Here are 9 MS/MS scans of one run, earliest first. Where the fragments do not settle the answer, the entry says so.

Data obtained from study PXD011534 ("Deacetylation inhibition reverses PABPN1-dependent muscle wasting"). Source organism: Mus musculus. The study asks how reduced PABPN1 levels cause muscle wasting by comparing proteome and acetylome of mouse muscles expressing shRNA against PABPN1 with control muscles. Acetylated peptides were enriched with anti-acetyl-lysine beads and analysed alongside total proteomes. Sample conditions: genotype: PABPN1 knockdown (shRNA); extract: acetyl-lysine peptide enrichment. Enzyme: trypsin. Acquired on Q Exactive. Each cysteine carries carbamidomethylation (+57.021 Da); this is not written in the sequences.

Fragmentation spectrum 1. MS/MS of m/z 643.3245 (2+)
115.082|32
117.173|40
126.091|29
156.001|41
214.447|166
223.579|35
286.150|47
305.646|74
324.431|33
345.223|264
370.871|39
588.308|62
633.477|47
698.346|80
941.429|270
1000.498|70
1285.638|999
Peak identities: 345.223 is y2 +K(ac)R, 588.308 is y4 +QD, 1000.498 is y8, 286.150 is b2 +(ac)-SR, 698.346 is b6, 941.429 is b8 +QD, 1285.638 is precursor, 126.091 is Imm-K(ac)-NH3
Call: (ac)-SRPLSDQDK(ac)R
Posterior probability: 0.90
Modifications: acetylation on the N-terminus and acetylation on K9

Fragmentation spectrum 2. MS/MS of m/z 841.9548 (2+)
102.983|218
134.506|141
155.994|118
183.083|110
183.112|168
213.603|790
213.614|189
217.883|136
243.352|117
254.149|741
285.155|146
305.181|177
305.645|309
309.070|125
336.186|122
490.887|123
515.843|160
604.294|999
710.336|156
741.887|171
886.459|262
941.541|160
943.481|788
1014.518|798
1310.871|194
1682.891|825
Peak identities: 305.181 is y3 +ASK, 604.294 is y6 +PSD, 886.459 is y9 +PGK, 943.481 is y10 +G, 1014.518 is y11 +A, 183.112 is b2-H2O, 254.149 is b3-H2O, 1682.891 is precursor, 285.155 is NK(ac) internal
Call: VTAINK(ac)AGPGKPSDASK
Posterior probability: 0.90
Modifications: acetylation on K6

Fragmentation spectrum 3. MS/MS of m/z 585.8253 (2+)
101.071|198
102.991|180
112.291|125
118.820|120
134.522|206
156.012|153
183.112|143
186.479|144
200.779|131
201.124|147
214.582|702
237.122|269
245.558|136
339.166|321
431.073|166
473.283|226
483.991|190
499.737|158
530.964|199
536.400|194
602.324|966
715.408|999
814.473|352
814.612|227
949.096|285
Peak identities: 473.283 is y3 +K(ac)QR, 602.324 is y4 +E, 715.408 is y5 +I, 814.473 is y6 +V, 339.166 is b3-H2O, 201.124 is a2, 101.071 is Imm-Q
Call: EVQVIEK(ac)QR
Posterior probability: 0.99
Modifications: acetylation on K7

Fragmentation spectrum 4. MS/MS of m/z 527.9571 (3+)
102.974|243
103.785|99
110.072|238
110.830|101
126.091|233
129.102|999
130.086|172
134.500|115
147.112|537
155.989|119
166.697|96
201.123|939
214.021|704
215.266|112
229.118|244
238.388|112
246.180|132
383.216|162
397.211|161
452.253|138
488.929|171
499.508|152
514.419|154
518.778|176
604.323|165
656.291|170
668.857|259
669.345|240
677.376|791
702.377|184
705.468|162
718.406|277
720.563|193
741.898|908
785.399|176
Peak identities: 147.112 is y1 +K, 246.180 is y2 +V, 718.406 is y6, 677.376 is y11²⁺, 741.898 is y12²⁺ +E, 229.118 is b2 +VE, 397.211 is b6²⁺, 129.102 is y1-H2O, 130.086 is y1-NH3, 201.123 is a2, 110.072 is Imm-H, 126.091 is Imm-K(ac)-NH3
Call: VEK(ac)EKHATENKVK
Posterior probability: 0.70
Not ruled out: VEKEK(ac)HATENKVK (prob. 0.30)

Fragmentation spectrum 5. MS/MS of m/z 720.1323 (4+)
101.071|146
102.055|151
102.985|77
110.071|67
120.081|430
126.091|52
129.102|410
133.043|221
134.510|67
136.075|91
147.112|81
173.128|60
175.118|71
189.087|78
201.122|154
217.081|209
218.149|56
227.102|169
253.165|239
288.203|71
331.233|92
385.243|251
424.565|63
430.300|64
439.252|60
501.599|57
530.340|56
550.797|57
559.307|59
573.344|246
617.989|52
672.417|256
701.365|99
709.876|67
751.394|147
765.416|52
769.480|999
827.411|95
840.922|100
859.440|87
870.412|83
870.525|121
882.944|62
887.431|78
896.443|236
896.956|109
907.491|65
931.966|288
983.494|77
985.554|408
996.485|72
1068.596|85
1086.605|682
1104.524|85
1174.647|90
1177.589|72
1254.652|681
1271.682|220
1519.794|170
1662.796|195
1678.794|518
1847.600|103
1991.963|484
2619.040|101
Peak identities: 147.112 is y1 +K, 218.149 is y2 +A, 331.233 is y3 +L, 430.300 is y4 +V, 769.480 is y7 +PEI, 385.243 is y7²⁺, 870.525 is y8 +T, 985.554 is y9 +D, 1086.605 is y10 +T, 859.440 is b7, 550.797 is b9²⁺ +QL, 129.102 is y1-H2O, 201.122 is y2-NH3, 1068.596 is y10-H2O, 751.394 is b12-NH3²⁺, 439.252 is PEIV internal, 101.071 is Imm-Q, 102.055 is Imm-E, 120.081 is Imm-F, 126.091 is Imm-K(ac)-NH3, 133.043 is Imm-C(cam), 136.075 is Imm-Y
Call: KYRQPADQLK(ac)FTCITDTPEIVLAK
Posterior probability: 0.90
Modifications: acetylation on K10

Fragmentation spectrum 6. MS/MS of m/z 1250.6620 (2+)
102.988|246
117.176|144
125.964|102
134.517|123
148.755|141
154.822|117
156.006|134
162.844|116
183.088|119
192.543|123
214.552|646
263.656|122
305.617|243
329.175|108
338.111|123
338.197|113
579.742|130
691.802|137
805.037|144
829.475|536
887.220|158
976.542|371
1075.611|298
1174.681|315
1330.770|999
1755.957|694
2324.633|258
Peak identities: 829.475 is y7, 976.542 is y8 +F, 1075.611 is y9 +V, 1174.681 is y10 +V, 1330.770 is y12 +GV, 1755.957 is y16
Call: GMSLNLEPDNVGVVVFGNDK(ac)LIK
Posterior probability: 0.45
Not ruled out: GMSLNLEPDNVGVVVFGNDKLIK(ac) (prob. 0.45)

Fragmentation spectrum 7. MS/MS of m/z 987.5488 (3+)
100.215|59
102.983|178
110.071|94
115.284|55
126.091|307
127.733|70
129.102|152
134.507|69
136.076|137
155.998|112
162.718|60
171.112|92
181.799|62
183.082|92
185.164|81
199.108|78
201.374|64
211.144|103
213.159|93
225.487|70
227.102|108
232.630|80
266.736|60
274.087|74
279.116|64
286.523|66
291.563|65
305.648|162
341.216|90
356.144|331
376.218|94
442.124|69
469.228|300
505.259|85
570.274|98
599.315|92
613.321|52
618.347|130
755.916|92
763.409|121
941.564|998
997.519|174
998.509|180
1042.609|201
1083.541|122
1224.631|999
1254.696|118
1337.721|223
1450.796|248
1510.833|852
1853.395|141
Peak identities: 376.218 is y3 +TQK, 505.259 is y4 +E, 618.347 is y5 +L, 941.564 is y8 +PLI, 1042.609 is y9 +T, 1510.833 is y13, 755.916 is y13²⁺, 213.159 is b2 +VL, 763.409 is b7, 997.519 is b9 +AY, 1224.631 is b11 +K(ac)G, 1337.721 is b12 +L, 1450.796 is b13 +L, 129.102 is y1-H2O, 185.164 is a2, 171.112 is VA internal, 199.108 is TP internal, 211.144 is LP internal, 227.102 is PE internal, 341.216 is K(ac)GL internal, 356.144 is PEE internal, 469.228 is LPEE internal, 570.274 is PEELT internal, 110.071 is Imm-H, 126.091 is Imm-K(ac)-NH3, 136.076 is Imm-Y
Call: VLVAQHDAYK(ac)GLLPEELTPLILETQK
Posterior probability: 0.90
Modifications: acetylation on K10

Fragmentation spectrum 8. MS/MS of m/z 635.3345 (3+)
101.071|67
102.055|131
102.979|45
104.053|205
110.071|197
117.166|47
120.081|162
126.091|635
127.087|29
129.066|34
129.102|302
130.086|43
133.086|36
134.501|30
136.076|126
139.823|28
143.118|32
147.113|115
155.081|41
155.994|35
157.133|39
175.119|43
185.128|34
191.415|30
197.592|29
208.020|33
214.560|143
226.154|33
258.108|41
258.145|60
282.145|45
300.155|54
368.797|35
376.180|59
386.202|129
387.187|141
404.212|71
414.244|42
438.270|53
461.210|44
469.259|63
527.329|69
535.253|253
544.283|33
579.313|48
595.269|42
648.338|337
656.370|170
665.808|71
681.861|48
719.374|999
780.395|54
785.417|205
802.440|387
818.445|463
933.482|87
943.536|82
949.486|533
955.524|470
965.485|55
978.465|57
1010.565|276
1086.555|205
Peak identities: 147.113 is y1 +K, 404.212 is y3 +QE, 535.253 is y4 +M, 648.338 is y5 +L, 719.374 is y6 +A, 818.445 is y7 +V, 949.486 is y8 +M, 414.244 is b3 +RKE, 527.329 is b4 +L, 656.370 is b5 +E, 785.417 is b6 +E, 955.524 is b7 +K(ac), 1086.555 is b8 +M, 129.102 is y1-H2O, 130.086 is y1-NH3, 258.145 is y2-H2O, 386.202 is y3-H2O, 387.187 is y3-NH3, 469.259 is b7-H2O²⁺, 157.133 is AL-CO internal, 185.128 is AL internal, 258.108 is QE internal, 282.145 is EK(ac)-H2O internal, 300.155 is EK(ac) internal, 101.071 is Imm-Q, 102.055 is Imm-E, 104.053 is Imm-M, 126.091 is Imm-K(ac)-NH3, 143.118 is Imm-K(ac)
Call: RKELEEK(ac)MVALMQEK
Posterior probability: 0.99
Modifications: acetylation on K7

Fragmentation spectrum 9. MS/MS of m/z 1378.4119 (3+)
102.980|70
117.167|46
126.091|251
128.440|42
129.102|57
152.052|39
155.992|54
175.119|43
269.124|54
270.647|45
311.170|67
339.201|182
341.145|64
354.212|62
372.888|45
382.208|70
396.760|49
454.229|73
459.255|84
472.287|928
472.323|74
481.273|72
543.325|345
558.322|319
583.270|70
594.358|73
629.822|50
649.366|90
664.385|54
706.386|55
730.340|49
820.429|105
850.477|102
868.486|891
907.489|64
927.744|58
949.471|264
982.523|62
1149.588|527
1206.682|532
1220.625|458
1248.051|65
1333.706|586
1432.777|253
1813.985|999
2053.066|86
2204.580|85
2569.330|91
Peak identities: 175.119 is y1 +R, 472.287 is y4 +PLS, 543.325 is y5 +A, 706.386 is y6 +Y, 820.429 is y7 +N, 949.471 is y8 +E, 1149.588 is y10 +SL, 1220.625 is y11 +A, 1333.706 is y12 +I, 1432.777 is y13 +V, 1813.985 is y17, 907.489 is y17²⁺, 558.322 is b6, 868.486 is b10, 1206.682 is b13 +PLQ, 850.477 is b10-H2O, 269.124 is PNG internal, 311.170 is PGGV internal, 339.201 is PLQ internal, 341.145 is PQD internal, 382.208 is LPNG internal, 454.229 is PQDL internal, 481.273 is PNGLV internal, 583.270 is PQDLE internal, 594.358 is PNGLVI internal, 730.340 is PQDLEF internal, 126.091 is Imm-K(ac)-NH3
Call: VKTSAAPGGVPLQPQDLEFTK(ac)LPNGLVIASLENYAPLSR
Posterior probability: 0.90
Modifications: acetylation on K21